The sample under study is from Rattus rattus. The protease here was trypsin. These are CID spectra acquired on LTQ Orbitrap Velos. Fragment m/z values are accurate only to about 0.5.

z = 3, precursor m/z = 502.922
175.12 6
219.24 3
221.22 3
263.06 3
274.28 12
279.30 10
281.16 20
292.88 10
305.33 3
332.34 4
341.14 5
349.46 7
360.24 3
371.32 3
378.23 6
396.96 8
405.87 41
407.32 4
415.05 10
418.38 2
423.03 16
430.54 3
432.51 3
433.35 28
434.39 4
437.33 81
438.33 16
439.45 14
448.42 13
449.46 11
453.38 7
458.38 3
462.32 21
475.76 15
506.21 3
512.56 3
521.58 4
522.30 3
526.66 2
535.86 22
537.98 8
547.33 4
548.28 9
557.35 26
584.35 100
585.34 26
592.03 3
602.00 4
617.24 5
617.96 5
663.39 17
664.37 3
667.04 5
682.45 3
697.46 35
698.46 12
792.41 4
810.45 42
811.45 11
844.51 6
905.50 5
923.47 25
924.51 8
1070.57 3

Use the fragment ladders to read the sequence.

The neutral mass is 1505.744 Da for the 3+ precursor at m/z 502.922.

y fragments, read from the C-terminus, starting with one water and one proton (19.018):
y1 175.12: +156.10 = R
y2 274.28: +99.16 = V
y3 437.33: +163.05 = Y
y4 584.35: +147.02 = F
y5 697.46: +113.11 = L/I
y6 844.51: +147.05 = a gap consistent with F, or M(+15.99)
Gap between the last y ion and the whole peptide (MH+): 662.24 = an unresolved gap

b series, read from the N-terminus, starting from a proton (1.007):
b1 433.35: +432.34 = Q with the terminal +304.21
b2 548.28: +114.93 = D
b3 663.39: +115.11 = D
b4 810.45: +147.06 = a gap consistent with F, or M(+15.99)
b5 923.47: +113.02 = L/I
b6 1070.57: +147.10 = F
What remains between the final b ion and the whole peptide (MH+, less water)? 418.17 = an unresolved gap

That gives (+304.21)-QDD{147.06}LFYVR; these steps do not settle the rest. Read L as L or I.

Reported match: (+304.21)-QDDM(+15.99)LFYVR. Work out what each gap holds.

147.06 Da is M(+15.99), whose residues add up to 147.035.
Calculated mass 1505.749 Da; observed 1505.744 Da.

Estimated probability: 99%
Assignments: {"584.35": "y4", "437.33": "y3", "810.45": "b4", "405.87": "b4++", "697.46": "y5", "433.35": "b1", "585.34": "y4 13C", "923.47": "b5", "535.86": "b6++", "462.32": "b5++", "663.39": "b3", "423.03": "y6++", "438.33": "y3 13C", "698.46": "y5 13C", "274.28": "y2", "811.45": "b4 13C", "292.88": "y4++", "548.28": "b2", "537.98": "y8++", "396.96": "b4-H2O++", "924.51": "b5 13C", "349.46": "y5++", "453.38": "b5-H2O++", "844.51": "y6", "175.12": "y1", "905.50": "b5-H2O", "667.04": "b8++", "434.39": "b1 13C", "792.41": "b4-H2O", "664.37": "b3 13C", "219.24": "y3++", "1070.57": "b6"}